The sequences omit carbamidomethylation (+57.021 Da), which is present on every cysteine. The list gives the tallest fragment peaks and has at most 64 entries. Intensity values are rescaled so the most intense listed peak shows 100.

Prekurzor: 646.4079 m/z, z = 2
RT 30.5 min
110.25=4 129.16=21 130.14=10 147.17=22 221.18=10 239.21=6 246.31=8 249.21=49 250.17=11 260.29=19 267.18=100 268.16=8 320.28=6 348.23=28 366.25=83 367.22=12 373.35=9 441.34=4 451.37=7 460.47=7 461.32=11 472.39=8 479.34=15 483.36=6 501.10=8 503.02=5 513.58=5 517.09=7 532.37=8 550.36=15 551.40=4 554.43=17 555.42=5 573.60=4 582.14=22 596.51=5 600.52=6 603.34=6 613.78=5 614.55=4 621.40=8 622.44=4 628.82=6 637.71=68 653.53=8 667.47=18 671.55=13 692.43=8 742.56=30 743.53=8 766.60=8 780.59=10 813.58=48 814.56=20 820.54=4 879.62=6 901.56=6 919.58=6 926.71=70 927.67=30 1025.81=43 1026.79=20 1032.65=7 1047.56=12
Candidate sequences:
- EHVLAAAKVILK, 0.30
- HEVLAAAKVILK, 0.30
The peaks leave doubt about the order of one residue pair.
Fragment annotation for the first candidate: nothing assigned

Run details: MS/MS fragmentation: HCD. The peptides are synthetic standards.